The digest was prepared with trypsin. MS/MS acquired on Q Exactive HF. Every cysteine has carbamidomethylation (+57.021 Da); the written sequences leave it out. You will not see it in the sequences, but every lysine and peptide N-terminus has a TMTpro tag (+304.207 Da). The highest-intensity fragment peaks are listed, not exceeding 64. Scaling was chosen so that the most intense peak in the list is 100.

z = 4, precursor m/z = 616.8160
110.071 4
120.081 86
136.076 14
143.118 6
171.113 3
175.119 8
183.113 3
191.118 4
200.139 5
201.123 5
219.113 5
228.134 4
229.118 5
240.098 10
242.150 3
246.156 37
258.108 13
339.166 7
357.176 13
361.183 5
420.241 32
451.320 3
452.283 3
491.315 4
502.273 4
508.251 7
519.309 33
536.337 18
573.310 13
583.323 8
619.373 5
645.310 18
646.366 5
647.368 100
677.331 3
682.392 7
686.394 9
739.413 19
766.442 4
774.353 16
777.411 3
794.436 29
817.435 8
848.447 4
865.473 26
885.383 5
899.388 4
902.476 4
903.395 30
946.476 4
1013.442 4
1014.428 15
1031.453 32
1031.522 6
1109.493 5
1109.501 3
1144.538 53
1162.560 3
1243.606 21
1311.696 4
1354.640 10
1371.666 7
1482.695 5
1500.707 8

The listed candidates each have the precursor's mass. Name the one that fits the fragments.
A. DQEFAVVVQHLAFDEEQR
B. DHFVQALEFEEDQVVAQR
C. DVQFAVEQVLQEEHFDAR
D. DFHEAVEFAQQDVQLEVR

DVQFAVEQVLQEEHFDAR, option C.

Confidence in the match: 99%
Explained peaks:
110.071 H immonium
120.081 F immonium
143.118 internal AV-CO
171.113 internal AV
175.119 y1
191.118 internal FA-CO
200.139 internal VQ-CO
201.123 internal VE-CO
219.113 internal FA
228.134 internal VQ
229.118 internal VE
240.098 internal EQ-H2O
242.150 internal LQ
246.156 y2
258.108 internal EQ
339.166 internal VEQ-H2O
357.176 internal VEQ
361.183 y3
420.241 b1
491.315 a2
508.251 y4
519.309 b2
619.373 a3
645.310 y5
647.368 b3
677.331 y11-H2O^2
766.442 a4
774.353 y6
777.411 b4-NH3
794.436 b4
848.447 b5-NH3
865.473 b5
885.383 y7-H2O
903.395 y7
1013.442 y8-H2O
1014.428 y8-NH3
1031.453 y8
1144.538 y9
1243.606 y10
1354.640 y11-NH3
1371.666 y11
1482.695 y12-H2O
1500.707 y12